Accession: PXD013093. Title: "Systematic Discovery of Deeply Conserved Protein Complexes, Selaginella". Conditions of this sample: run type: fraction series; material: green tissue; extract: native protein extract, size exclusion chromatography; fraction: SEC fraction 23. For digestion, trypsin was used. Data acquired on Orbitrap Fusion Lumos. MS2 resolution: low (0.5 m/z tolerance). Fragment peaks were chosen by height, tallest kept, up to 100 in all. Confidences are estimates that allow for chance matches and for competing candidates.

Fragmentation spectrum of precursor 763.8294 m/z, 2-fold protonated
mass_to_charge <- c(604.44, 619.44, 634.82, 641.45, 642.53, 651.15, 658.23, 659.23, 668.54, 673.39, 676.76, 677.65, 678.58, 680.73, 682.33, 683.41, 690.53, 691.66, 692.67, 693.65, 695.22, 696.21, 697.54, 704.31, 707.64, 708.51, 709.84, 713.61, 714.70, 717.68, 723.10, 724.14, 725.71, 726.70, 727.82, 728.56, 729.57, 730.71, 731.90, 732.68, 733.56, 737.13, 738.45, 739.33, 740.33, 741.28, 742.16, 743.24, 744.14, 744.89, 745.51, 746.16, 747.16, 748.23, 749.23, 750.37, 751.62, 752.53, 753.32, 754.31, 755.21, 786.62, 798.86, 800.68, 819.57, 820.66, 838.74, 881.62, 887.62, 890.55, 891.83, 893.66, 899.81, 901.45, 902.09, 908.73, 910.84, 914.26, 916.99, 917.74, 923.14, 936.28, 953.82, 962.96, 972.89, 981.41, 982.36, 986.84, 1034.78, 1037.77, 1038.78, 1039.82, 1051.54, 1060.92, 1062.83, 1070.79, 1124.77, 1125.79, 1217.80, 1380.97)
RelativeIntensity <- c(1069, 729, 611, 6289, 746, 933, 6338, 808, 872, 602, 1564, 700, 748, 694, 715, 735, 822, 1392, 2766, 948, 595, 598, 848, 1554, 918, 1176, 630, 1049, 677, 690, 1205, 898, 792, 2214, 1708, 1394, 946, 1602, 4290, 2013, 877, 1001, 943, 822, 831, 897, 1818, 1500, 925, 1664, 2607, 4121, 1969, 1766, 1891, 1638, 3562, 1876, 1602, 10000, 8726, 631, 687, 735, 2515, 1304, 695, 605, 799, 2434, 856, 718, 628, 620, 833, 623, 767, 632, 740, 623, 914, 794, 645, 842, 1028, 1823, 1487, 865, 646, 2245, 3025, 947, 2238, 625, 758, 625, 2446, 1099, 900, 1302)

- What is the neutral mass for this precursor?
  It is 1525.644 Da, since (m/z − 1.00728) × 2 gives that value.

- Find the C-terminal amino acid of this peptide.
  The residue is lysine (K).

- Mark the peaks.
  604.44  y4
690.53  b7-H2O
708.51  b7
819.57  y6
820.66  y6 13C
890.55  y7
1037.77  y8
1070.79  b10
1124.77  y9
1125.79  y9 13C
1217.80  b11

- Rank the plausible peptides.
  1) SSDLSM(+15.99)ASQM(+15.99)FYK - very strong, 99%

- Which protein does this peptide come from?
  Uncharacterized protein (SELMODRAFT_166326, D8QX58), residues 182 to 194.

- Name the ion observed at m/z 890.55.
  The identity of the m/z 890.55 peak is y7: the last 7 residues (ASQMFYK), charge 1+.